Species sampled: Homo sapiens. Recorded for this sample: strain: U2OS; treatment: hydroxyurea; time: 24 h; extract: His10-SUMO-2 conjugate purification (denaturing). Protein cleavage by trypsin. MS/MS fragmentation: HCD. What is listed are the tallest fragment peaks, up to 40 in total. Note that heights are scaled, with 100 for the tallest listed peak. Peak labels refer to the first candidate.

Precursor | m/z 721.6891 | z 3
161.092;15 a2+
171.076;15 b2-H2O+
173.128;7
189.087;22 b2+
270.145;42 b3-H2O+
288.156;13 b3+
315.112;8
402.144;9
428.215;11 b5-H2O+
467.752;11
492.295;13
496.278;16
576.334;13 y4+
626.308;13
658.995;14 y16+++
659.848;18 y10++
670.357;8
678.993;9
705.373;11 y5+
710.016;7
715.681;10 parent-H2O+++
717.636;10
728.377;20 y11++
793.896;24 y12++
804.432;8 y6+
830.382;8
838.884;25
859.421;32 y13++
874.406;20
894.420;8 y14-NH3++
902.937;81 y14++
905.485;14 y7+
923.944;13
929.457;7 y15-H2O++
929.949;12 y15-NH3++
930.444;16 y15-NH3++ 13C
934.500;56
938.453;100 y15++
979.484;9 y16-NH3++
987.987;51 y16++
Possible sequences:
1. STVASMMHRQETVEC[Carbamidomethyl]LRK	secure, 99%
Formula: C87H151N29O29S3; Theoretical neutral mass: 2162.0395 Da; Taxon: Homo sapiens